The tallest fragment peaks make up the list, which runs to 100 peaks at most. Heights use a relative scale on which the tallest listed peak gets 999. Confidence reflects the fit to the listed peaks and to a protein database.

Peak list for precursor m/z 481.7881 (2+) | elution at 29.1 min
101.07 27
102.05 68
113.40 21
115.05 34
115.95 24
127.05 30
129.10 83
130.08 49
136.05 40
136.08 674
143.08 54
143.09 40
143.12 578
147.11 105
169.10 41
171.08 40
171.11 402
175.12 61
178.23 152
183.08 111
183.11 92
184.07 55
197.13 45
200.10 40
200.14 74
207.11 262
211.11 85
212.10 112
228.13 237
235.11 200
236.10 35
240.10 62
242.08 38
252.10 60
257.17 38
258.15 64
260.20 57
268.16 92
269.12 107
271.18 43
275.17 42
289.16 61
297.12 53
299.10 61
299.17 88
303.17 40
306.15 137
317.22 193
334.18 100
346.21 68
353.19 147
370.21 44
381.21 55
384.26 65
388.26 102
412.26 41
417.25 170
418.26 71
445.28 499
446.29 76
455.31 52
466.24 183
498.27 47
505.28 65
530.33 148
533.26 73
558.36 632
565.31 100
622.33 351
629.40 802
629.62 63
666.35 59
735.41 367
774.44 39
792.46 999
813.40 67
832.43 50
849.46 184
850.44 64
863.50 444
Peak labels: 147.11 y1; 260.20 y2; 317.22 y3; 388.26 y4; 445.28 y5; 558.36 y6; 629.40 y7; 792.46 y8; 863.50 y9; 171.11 b2; 334.18 b3; 129.10 y1-H2O; 130.08 y1-NH3; 143.12 a2; 207.11 internal-AY-CO; 235.11 internal-AY; 299.17 internal-LGAG; 306.15 internal-AYA; 136.08 immonium Y
Possible sequences:
1. VAYALGAGLK, probability 99%
Modified residues: none
Molecular formula: C45H75N11O12
Calculated monoisotopic mass: 961.5597 Da
Precursor error: +2.1 ppm
Explained intensity: 57%
Cleavages seen: 9 of 9
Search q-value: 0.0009
Observed mass: 961.562 Da
Order not shown by the fragments: none

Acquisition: Organism: Pyropia haitanensis. Sample details: material: thalli; treatment: hydrated (control). For digestion, trypsin was used. Instrument: Orbitrap Fusion Lumos; fragmentation: HCD.